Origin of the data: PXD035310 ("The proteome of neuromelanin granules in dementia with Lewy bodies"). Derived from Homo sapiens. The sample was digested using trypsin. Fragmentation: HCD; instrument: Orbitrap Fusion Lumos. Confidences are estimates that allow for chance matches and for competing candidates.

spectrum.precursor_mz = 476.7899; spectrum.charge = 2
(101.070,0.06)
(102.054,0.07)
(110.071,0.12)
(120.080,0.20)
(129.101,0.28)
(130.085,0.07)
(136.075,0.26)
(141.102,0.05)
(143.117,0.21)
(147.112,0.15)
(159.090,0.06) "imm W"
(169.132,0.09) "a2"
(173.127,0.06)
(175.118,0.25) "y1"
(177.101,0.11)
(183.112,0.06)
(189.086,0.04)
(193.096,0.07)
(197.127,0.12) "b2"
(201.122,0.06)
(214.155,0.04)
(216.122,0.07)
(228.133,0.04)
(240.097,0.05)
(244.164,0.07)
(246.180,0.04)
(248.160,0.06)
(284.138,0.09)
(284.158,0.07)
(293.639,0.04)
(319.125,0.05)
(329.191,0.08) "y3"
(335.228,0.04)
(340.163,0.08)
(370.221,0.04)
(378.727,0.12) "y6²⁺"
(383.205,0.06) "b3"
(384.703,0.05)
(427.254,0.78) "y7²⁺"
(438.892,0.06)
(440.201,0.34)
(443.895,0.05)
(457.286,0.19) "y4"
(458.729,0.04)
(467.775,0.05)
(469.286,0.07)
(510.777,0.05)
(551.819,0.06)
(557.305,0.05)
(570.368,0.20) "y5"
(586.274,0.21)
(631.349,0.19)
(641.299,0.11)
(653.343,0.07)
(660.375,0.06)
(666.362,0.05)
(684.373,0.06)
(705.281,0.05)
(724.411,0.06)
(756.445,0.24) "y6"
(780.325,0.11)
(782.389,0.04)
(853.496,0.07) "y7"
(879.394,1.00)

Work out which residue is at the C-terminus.
Arginine, R.

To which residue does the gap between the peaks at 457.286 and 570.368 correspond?
With a residue mass of 113.084, leucine or isoleucine (L/I) matches the gap of 113.082.

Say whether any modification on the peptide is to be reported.
No.

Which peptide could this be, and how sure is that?
VPWLKPGR (0.99)

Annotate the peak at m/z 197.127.
The ion b2 gives the peak at m/z 197.127; it corresponds to the first 2 residues (VP), charge 1+.

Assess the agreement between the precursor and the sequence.
Error -0.2 ppm vs. calculated m/z 476.7900.